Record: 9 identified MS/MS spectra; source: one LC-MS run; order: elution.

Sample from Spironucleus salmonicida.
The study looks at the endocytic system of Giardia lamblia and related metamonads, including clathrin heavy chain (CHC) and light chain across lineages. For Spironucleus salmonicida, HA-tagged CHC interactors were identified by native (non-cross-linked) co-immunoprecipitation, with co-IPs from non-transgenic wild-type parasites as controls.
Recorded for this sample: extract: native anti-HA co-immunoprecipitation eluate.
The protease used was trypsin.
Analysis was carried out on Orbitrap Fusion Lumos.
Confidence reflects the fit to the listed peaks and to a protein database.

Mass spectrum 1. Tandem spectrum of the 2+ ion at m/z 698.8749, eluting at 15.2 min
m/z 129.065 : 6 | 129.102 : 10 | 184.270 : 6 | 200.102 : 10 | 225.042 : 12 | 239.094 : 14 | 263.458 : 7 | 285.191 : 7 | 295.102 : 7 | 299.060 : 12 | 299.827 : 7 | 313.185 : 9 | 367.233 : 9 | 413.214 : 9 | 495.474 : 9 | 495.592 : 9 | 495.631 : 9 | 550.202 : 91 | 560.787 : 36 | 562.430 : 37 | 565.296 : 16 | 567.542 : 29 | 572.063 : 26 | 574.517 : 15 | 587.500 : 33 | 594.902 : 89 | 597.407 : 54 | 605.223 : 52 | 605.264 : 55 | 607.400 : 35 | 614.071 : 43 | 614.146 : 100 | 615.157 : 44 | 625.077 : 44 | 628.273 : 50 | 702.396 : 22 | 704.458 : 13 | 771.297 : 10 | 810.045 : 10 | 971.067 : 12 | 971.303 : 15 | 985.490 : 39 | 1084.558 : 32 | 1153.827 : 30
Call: AGALVDEKTVHEK 0.90
Bonds covered: 5 of 12 | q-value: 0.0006 | Precursor neutral mass: 1395.735 Da
Labelled peaks: y3 (413.21), y8 (985.49), y9 (1084.56), b2 (129.07), b3 (200.10), b4 (313.19), y1-H2O (129.10), a4 (285.19)

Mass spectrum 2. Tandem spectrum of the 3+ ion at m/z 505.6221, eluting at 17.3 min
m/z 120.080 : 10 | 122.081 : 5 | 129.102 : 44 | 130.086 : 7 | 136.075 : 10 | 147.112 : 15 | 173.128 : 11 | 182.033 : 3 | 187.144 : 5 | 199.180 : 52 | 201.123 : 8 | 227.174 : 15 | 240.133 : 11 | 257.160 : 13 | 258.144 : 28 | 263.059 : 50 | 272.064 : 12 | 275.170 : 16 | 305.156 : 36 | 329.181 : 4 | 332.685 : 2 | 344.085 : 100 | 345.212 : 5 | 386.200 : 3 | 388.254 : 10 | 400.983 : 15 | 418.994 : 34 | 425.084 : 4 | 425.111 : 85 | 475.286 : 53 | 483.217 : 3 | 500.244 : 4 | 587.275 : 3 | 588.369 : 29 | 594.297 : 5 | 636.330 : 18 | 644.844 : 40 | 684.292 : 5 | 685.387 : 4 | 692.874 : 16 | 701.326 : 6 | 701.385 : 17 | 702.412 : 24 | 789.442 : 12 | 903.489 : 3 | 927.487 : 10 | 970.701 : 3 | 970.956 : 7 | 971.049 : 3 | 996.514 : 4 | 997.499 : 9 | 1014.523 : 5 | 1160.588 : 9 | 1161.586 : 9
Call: IIKEQNSNISIQK 0.99
Bonds covered: 11 of 12 | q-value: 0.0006 | Precursor neutral mass: 1513.844 Da
Labelled peaks: y1 (147.11), y2 (275.17), y3 (388.25), y4 (475.29), y5 (588.37), y6 (702.41), y7 (789.44), y8 (903.49), y10 (1160.59), y11^2 (644.84), y12^2 (701.39), b2 (227.17), b8 (927.49), y1-H2O (129.10), y1-NH3 (130.09), y2-H2O (257.16), y2-NH3 (258.14), y6-NH3 (685.39), y9-NH3 (1014.52), y11-NH3^2 (636.33), y12-NH3^2 (692.87), a2 (199.18), internal-IS-CO (173.13), internal-IS (201.12), internal-SIQ (329.18), internal-KEQ (386.20), internal-KEQN (500.24), y10+i (1161.59)

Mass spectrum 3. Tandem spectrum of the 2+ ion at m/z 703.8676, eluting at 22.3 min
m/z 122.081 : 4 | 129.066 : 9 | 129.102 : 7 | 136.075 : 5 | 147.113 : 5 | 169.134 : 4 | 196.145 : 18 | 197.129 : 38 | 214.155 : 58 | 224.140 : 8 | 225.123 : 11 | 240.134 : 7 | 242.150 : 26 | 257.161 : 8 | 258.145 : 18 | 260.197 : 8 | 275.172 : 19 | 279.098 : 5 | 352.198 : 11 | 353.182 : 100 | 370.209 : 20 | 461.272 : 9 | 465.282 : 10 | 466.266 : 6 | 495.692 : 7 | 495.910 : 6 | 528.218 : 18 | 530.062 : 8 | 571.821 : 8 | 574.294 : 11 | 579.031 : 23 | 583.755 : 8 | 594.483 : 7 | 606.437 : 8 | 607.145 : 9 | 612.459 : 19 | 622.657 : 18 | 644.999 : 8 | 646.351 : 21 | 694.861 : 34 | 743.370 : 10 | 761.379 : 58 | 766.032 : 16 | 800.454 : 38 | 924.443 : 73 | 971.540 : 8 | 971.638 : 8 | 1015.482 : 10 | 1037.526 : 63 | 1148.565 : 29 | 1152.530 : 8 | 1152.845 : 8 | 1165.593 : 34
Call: QIQLYDANSVQK 0.99
Bonds covered: 8 of 11 | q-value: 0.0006 | Precursor neutral mass: 1405.721 Da
Labelled peaks: y1 (147.11), y2 (275.17), y4 (461.27), y8 (924.44), y9 (1037.53), y10 (1165.59), b2 (242.15), b3 (370.21), b5 (646.35), b6 (761.38), y1-H2O (129.10), y2-H2O (257.16), y2-NH3 (258.15), y10-NH3 (1148.57), y10-H2O^2 (574.29), b2-H2O (224.14), b2-NH3 (225.12), b3-H2O (352.20), b3-NH3 (353.18), b4-H2O (465.28), b4-NH3 (466.27), b6-H2O (743.37), b9-H2O (1015.48), a2 (214.16), prec-H2O^2 (694.86), internal-YD (279.10), Imm-Y (136.08)

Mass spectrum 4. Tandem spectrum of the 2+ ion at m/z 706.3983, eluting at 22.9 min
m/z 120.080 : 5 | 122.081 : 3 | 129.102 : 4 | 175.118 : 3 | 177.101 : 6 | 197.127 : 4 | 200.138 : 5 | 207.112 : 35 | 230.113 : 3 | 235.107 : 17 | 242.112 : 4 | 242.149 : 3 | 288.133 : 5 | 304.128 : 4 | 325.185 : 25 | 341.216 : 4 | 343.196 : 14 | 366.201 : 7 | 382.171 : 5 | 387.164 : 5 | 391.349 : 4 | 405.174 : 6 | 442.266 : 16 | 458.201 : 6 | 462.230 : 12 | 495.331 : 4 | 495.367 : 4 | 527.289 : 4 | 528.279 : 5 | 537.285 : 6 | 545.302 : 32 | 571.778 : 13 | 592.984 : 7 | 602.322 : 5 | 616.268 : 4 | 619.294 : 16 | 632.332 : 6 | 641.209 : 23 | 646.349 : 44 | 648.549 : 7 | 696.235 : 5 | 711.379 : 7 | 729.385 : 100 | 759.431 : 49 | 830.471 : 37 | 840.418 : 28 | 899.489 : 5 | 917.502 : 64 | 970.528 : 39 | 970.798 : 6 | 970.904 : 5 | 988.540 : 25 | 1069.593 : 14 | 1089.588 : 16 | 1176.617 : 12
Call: LTQVLQPGLGGNSK 0.90
Bonds covered: 5 of 13 | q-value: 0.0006 | Precursor neutral mass: 1410.782 Da
Labelled peaks: y5 (462.23), y7 (632.33), y8 (729.39), y10 (970.53), y11 (1069.59), b3 (343.20), b4 (442.27), y1-H2O (129.10), y8-H2O (711.38), y9-NH3 (840.42), b2-H2O (197.13), b3-H2O (325.19), internal-QVL (341.22)

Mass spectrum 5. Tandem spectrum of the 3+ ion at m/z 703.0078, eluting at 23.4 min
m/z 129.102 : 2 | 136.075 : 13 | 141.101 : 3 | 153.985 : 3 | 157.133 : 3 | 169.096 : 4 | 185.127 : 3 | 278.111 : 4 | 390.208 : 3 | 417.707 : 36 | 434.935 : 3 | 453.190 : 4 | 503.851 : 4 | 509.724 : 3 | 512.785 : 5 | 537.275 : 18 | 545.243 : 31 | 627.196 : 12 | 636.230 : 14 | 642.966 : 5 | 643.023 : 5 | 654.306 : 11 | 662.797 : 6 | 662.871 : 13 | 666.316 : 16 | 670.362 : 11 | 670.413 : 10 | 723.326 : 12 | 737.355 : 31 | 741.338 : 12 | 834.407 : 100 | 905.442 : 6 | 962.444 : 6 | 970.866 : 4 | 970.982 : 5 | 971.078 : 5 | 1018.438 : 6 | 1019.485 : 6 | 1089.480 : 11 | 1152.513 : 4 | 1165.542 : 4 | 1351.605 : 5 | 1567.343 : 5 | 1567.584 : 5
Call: IAPPTTQESYNAPAEFSQR 0.90
Bonds covered: 8 of 18 | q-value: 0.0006 | Precursor neutral mass: 2106.002 Da
Labelled peaks: y3 (390.21), y4 (537.28), y5 (666.32), y6 (737.36), y7 (834.41), y7^2 (417.71), y8 (905.44), y9 (1019.49), b2 (185.13), a2 (157.13), internal-AP-CO (141.10), internal-AP (169.10), internal-YN (278.11), internal-PPTTQE (654.31), Imm-Y (136.08)

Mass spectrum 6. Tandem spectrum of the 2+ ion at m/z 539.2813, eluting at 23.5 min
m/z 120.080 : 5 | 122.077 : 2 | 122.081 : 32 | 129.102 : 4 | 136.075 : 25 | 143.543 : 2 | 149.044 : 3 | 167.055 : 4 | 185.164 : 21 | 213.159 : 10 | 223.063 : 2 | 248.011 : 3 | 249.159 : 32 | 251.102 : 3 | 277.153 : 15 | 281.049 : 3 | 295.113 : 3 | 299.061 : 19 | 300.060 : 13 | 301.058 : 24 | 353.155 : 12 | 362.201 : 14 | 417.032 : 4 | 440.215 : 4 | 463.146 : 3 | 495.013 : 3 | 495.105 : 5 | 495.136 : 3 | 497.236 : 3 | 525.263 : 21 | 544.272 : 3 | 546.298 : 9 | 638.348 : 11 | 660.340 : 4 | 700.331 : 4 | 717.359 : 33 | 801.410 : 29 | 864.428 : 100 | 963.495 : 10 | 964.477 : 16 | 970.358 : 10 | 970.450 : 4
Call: IYYLYSQK 0.90
Bonds covered: 5 of 7 | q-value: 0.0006 | Precursor neutral mass: 1076.548 Da
Labelled peaks: y3 (362.20), y4 (525.26), y5 (638.35), y6 (801.41), y7 (964.48), b2 (277.15), b3 (440.22), y1-H2O (129.10), a2 (249.16), Imm-Y (136.08)

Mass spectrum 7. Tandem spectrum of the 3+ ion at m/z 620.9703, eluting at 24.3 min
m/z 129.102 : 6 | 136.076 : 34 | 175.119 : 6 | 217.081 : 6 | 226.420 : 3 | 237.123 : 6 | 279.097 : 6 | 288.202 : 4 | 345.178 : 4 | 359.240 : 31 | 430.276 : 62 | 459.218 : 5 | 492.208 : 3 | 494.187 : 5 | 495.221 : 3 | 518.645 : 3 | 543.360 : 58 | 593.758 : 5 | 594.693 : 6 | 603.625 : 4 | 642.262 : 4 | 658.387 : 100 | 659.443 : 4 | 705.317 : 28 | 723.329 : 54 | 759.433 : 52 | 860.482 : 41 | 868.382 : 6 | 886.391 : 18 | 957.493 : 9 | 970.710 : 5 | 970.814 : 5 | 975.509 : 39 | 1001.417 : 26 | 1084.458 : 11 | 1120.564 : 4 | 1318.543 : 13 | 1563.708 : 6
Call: KTDGGYTYDTTDLAAIR 0.99
Bonds covered: 12 of 16 | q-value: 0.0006 | Precursor neutral mass: 1859.889 Da
Labelled peaks: y1 (175.12), y2 (288.20), y3 (359.24), y4 (430.28), y5 (543.36), y6 (658.39), y7 (759.43), y8 (860.48), y9 (975.51), b3 (345.18), b5 (459.22), b7 (723.33), b8 (886.39), b9 (1001.42), b12 (1318.54), y9-H2O (957.49), y10-H2O (1120.56), b7-H2O (705.32), b8-H2O (868.38), b9-H2O^2 (492.21), b10-H2O (1084.46), internal-TD (217.08), internal-YD (279.10), Imm-Y (136.08)

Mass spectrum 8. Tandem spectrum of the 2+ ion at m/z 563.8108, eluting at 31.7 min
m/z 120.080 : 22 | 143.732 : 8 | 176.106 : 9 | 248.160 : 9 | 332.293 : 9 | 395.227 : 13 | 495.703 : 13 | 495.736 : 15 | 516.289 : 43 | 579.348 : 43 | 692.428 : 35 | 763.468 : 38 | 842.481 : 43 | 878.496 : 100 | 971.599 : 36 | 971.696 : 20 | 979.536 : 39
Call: FTDAIALFTK 0.99
Bonds covered: 7 of 9 | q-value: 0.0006 | Precursor neutral mass: 1125.607 Da
Labelled peaks: y2 (248.16), y3 (395.23), y5 (579.35), y6 (692.43), y7 (763.47), y8 (878.50), y9 (979.54), Imm-F (120.08)

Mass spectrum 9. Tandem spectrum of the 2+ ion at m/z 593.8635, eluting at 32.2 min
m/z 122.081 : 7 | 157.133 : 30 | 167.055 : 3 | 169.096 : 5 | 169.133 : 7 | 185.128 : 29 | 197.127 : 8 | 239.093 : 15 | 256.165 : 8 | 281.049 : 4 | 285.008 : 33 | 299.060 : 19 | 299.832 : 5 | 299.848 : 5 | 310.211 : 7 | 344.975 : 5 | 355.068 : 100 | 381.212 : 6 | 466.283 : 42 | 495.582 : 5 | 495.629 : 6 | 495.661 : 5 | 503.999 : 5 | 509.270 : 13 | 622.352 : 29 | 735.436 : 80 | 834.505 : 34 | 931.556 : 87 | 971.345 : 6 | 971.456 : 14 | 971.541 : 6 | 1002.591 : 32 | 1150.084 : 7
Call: AIAPVLLQFSK 0.99
Bonds covered: 7 of 10 | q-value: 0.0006 | Precursor neutral mass: 1185.712 Da
Labelled peaks: y3 (381.21), y4 (509.27), y5 (622.35), y6 (735.44), y7 (834.51), y8 (931.56), y8^2 (466.28), y9 (1002.59), b2 (185.13), b3 (256.17), a2 (157.13), internal-AP (169.10), internal-PV-CO (169.13), internal-PV (197.13), internal-PVL (310.21)